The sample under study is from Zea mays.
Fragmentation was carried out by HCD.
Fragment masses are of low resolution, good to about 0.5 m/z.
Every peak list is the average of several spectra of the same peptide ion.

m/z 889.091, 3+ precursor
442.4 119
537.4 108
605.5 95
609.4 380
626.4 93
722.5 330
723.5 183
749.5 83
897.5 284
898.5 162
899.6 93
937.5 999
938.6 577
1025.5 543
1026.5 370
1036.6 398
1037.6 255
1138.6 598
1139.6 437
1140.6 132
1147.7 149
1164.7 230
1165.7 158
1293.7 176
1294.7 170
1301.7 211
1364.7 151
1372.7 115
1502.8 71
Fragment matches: 609.4 [y5], 722.5 [y6 +L], 937.5 [y8 +SQ], 1036.6 [y9 +V], 1164.7 [y10 +Q], 1293.7 [y11 +E], 1364.7 [y12 +A], 537.4 [b5], 897.5 [b8 +TQM], 1025.5 [b9 +Q], 1138.6 [b10 +L], 1301.7 [b11 +Y], 1372.7 [b12 +A], 1147.7 [y10-NH3], 749.5 [b7-NH3], 723.5 [y6 13C], 898.5 [b8 13C], 938.6 [y8 13C], 1026.5 [b9 13C], 1037.6 [y9 13C], 1139.6 [b10 13C], 1165.7 [y10 13C], 1294.7 [y11 13C]
Top candidate: AAQEHTQMQLYAEQVSQLMTTEK 0.99
PTMs: none
Molecular formula: C112H181N31O40S2
Monoisotopic mass: 2664.2524 Da
Matched intensity: 92%